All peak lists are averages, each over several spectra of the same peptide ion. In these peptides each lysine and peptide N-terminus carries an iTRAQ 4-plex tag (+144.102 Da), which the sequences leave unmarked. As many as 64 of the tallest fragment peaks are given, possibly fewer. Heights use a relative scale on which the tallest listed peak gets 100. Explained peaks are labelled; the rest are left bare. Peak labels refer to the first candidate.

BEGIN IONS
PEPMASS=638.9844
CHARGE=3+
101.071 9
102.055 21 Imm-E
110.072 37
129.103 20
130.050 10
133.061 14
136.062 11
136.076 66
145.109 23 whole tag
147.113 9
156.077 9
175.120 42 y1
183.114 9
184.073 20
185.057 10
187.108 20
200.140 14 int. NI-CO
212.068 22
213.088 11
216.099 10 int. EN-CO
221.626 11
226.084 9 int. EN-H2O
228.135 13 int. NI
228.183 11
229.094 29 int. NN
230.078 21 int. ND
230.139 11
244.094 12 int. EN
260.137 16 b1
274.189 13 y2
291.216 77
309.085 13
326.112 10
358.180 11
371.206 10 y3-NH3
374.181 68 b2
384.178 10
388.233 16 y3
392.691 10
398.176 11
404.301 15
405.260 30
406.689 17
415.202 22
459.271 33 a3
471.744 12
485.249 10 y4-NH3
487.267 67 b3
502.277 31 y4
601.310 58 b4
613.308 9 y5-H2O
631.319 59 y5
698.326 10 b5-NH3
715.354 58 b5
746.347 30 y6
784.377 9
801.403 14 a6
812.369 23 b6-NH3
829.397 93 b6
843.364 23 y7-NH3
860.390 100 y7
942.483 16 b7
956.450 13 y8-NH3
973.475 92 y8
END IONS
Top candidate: DNINNNIINDENNVR
ID confidence: firm, 99%
Could also be: none
Modifications: only the fixed ones | Matched intensity: 65% | Order taken from the database: none

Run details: This one is from Plasmodium falciparum. MS/MS fragmentation: HCD.